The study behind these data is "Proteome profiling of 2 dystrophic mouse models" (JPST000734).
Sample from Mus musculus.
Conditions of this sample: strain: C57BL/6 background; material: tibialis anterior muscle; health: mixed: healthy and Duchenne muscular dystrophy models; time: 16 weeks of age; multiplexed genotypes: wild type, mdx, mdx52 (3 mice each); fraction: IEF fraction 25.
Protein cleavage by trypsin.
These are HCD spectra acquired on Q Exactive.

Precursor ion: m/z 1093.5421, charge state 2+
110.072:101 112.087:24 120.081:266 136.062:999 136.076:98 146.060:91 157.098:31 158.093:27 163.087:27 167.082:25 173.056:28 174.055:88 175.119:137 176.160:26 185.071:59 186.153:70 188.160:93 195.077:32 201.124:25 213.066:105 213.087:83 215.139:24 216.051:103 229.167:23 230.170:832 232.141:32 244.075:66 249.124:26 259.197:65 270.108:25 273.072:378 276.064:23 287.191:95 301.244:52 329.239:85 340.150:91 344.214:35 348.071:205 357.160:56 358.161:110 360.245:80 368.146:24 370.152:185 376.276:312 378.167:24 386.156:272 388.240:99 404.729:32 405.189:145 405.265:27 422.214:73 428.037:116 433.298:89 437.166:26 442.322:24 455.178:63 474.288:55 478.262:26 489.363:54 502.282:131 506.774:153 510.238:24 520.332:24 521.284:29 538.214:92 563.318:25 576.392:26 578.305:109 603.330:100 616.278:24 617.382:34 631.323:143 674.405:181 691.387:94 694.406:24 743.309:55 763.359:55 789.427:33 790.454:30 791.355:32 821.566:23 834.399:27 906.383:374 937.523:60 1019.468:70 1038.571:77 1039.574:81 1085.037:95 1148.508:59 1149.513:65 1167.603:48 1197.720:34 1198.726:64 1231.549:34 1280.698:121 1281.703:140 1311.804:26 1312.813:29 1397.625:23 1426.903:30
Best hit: [TMT6plex]-GTNEC[Carbamidomethyl]DIETFVLGVW[Trp->Kynurenin]GR, fairly confident
Molecular formula: C92[13C]4H149N24[15N]O31S | Precursor mass error: +0.9 ppm | Matched intensity: 43% | Cleavages seen: 16 of 16 | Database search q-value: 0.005 | Protein: Tubulointerstitial nephritis antigen-like (Tinagl1, Q99JR5) | Neutral mass: 2185.070 Da
Annotated peaks: R-NH3 immonium = 112.087 | F immonium = 120.081 | y1-NH3 = 158.093 | y1 = 175.119 | tag ion = 230.170 | y2 = 232.141 | a1 = 259.197 | b1 = 287.191 | int. DIE-H2O = 340.150 | int. DIE = 358.161 | a2 = 360.245 | int. ETF = 378.167 | b2 = 388.240 | y3-NH3 = 405.189 | y3 = 422.214 | a3 = 474.288 | b3 = 502.282 | y4 = 521.284 | y5 = 578.305 | a4 = 603.330 | b4 = 631.323 | y6 = 691.387 | a5 = 763.359 | y7 = 790.454 | b5 = 791.355 | b6 = 906.383 | y8 = 937.523 | b7 = 1019.468 | y9 = 1038.571 | y9 13C = 1039.574 | precursor-NH3++ = 1085.037 | b8 = 1148.508 | b8 13C = 1149.513 | b9-H2O = 1231.549 | y11 = 1280.698 | y11 13C = 1281.703